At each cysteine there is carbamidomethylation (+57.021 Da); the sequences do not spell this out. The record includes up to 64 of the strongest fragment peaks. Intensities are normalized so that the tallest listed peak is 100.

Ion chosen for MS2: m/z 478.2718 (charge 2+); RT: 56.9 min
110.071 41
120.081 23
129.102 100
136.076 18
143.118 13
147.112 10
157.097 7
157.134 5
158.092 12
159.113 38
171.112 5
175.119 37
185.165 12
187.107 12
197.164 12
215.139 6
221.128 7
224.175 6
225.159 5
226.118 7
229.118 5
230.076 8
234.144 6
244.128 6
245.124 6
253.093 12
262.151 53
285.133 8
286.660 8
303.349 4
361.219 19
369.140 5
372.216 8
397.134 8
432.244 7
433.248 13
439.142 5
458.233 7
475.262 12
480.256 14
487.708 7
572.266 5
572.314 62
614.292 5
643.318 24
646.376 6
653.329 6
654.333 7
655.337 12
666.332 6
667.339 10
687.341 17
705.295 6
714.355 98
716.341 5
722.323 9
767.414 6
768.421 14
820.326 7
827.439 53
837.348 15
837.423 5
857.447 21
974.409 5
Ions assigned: 175.119 y1, 480.256 y4, 643.318 y5, 714.355 y6, 827.439 y7, 158.092 y1-NH3, 224.175 b2-H2O, 225.159 b2-NH3, 120.081 immonium F, 136.076 immonium Y
Assignment: KLAYFTGR
Confidence: 99%
Mods: none; Chemical formula: C45H70N12O11; Calculated monoisotopic mass: 954.5287 Da; Explained intensity: 29%; Backbone bonds with an ion: 5 of 7; Measured neutral mass: 954.529 Da; Order taken from the database: F5-G7

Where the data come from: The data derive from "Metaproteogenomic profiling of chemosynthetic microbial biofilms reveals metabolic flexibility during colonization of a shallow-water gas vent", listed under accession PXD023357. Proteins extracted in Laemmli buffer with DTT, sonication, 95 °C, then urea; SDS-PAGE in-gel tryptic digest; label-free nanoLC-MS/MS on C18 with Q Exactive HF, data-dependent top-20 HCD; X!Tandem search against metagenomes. Conditions of this sample: organism: microbial mat metagenome (Epsilon- and Gammaproteobacteria); material: filamentous microbial biofilm; setting: shallow-water marine gas vent, about 3 m depth; extract: total protein, Laemmli buffer and urea, in-gel trypsin digest; method: label-free nanoLC-MS/MS, C18, Q Exactive HF, data-dependent acquisition. Protease: trypsin.